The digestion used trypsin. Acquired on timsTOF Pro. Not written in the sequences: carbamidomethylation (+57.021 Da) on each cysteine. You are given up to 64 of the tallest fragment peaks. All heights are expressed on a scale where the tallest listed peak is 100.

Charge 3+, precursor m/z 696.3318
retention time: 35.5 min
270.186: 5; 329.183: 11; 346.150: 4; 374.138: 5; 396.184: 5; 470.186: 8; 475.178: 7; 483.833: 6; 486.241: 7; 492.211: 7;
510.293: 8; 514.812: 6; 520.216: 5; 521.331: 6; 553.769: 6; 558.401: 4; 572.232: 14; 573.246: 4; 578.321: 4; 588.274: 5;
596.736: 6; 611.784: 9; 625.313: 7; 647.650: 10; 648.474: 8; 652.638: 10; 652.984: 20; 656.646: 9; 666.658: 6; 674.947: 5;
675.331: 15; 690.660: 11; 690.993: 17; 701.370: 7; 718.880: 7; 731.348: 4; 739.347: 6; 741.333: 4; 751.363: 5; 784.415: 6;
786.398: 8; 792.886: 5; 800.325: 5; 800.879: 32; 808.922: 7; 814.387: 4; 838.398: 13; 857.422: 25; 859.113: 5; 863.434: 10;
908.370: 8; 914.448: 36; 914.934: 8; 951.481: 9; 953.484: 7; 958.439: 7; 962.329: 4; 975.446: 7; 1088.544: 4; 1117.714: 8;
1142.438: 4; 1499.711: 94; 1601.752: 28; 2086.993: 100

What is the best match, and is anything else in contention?
  MQNLTPEGQHLVTTM[Oxidation]SQR (very high)

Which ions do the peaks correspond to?
346.150 a3
374.138 b3
520.216 y4-NH3
588.274 b5
675.331 y6-CH4SO
690.660 precursor-NH3(3+)
690.993 precursor-NH3(3+) isotope
739.347 y6
800.879 y14(2+)
838.398 y7
857.422 y15(2+)
914.448 y16(2+)
951.481 y8
1088.544 y9
1499.711 y13

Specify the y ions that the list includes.
y6, y7, y8, y9, y13, y14, y15 and y16.

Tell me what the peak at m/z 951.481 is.
m/z 951.481, ion y8, the last 8 residues (LVTTMSQR), charge 1+.

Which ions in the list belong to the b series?
b3 and b5.

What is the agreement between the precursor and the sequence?
The calculated value is m/z 696.3385, and the resulting error is -9.6 ppm.